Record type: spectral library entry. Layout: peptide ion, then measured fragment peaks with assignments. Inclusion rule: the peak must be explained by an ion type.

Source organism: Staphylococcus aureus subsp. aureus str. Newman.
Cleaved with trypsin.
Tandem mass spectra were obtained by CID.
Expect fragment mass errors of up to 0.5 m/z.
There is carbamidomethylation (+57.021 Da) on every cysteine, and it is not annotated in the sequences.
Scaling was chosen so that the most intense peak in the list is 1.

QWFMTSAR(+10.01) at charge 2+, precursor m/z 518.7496
343.2 0.062 y3
444.3 0.134 y4 or b3-H2O
509.8 1.000 prec-H2O++
677.3 0.036 b5-NH3
722.4 0.082 y6
Estimated probability: 0.99

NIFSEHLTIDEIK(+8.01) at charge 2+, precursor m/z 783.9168
268.3 0.081 y2
357.3 0.037 b3-H2O
358.2 0.040 b3-NH3
379.3 0.104 y3-H2O
397.3 0.073 y3
512.4 0.108 y4
591.4 0.035 b5
625.4 0.108 y5
670.4 1.000 y11++
700.5 0.044 a6
726.6 0.458 y6
727.5 0.073 y6 13C
728.5 0.142 b6
774.8 0.233 prec-H2O++
822.5 0.034 y7-NH3
839.6 0.214 y7
840.7 0.045 y7 13C
841.5 0.167 b7
925.5 0.047 b8-NH3
942.6 0.111 b8
943.5 0.049 b8 13C
976.6 0.443 y8
1055.7 0.058 b9
1087.8 0.042 y9-H2O
1105.7 0.192 y9
1153.6 0.037 b10-NH3
1170.6 0.309 b10
1192.7 0.413 y10
1193.8 0.036 y10 13C
1281.7 0.096 b11-H2O
1299.7 0.312 b11
1300.6 0.038 b11 13C
1321.8 0.034 y11-H2O
1339.8 0.408 y11
1340.7 0.040 y11 13C
1412.8 0.169 b12
Estimated probability: 0.99

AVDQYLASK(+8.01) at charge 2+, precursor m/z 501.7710
171.0 0.094 b2
242.2 0.074 y2
286.3 0.038 b3
313.2 0.094 y3
414.2 0.043 b4
416.7 0.127 y7++
426.3 0.072 y4
466.3 0.092 y8++
492.6 0.376 prec-H2O++
589.4 0.155 y5
673.4 0.035 b6-NH3
690.4 0.108 b6
717.5 0.099 y6
761.5 0.069 b7
832.6 1.000 y7
848.6 0.028 b8
Estimated probability: 0.99

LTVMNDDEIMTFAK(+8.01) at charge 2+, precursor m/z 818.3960
296.2 0.179 b3-H2O
314.2 0.093 b3
373.3 0.141 y3
445.4 0.054 b4
474.3 0.275 y4
559.5 0.047 b5
605.4 0.504 y5
661.8 0.191 y11++
674.5 0.135 b6
711.4 0.675 y12++
718.6 0.292 y6
761.9 0.110 y13++
771.6 0.049 b7-H2O
789.6 0.145 b7
790.6 0.048 b7 13C
847.6 0.158 y7
890.5 0.121 a8
901.6 0.054 b8-NH3
918.5 0.072 b8
944.6 0.059 y8-H2O
962.7 0.365 y8
1031.8 0.144 b9
1032.7 0.081 b9 13C
1077.7 0.556 y9
1144.8 0.087 b10-H2O
1145.8 0.072 b10-H2O 13C
1162.7 0.060 b10
1191.7 1.000 y10
1245.7 0.078 b11-H2O
1263.8 0.059 b11
1322.7 0.946 y11
1392.7 0.060 b12-H2O
1421.7 0.323 y12
Estimated probability: 0.99

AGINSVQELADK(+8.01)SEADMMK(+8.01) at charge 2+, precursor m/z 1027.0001
417.2 0.233 y3
443.4 0.058 b5
532.3 0.102 y4
603.4 0.218 y5
604.5 0.061 y5 13C
670.6 0.072 b7
732.4 0.208 y6
781.5 0.101 b8-H2O
782.5 0.233 b8-NH3
799.6 0.175 b8
806.2 0.078 y14++
819.3 0.891 y7
820.5 0.148 y7 13C
849.5 0.263 y15++
884.7 0.212 b17++ or a9
894.6 0.096 b9-H2O
906.8 0.495 y16++
912.5 0.213 b9
950.1 0.070 b18++
955.6 1.000 y8
956.7 0.221 y8 13C
965.6 0.113 b10-H2O
983.7 0.125 b10
984.6 0.096 b10 13C
991.7 0.119 y18++
1018.2 0.075 prec-H2O++
1052.6 0.074 y9-H2O
1070.6 0.499 y9
1071.7 0.164 y9 13C
1098.6 0.216 b11
1099.7 0.094 b11 13C
1123.7 0.072 y10-H2O
1141.7 0.907 y10
1142.7 0.216 y10 13C
1236.7 0.077 y11-H2O
1254.7 0.681 y11
1255.8 0.253 y11 13C
1321.9 0.092 b13
1323.0 0.077 b13 13C
1365.8 0.127 y12-H2O
1383.8 0.481 y12
1384.9 0.204 y12 13C
1433.9 0.060 b14-NH3
1511.9 0.549 y13
1512.9 0.247 y13 13C
1611.0 0.105 y14
1636.9 0.400 b16
1638.0 0.319 b16 13C
1698.0 0.089 y15
1699.2 0.073 y15 13C
1767.9 0.196 b17
Estimated probability: 0.99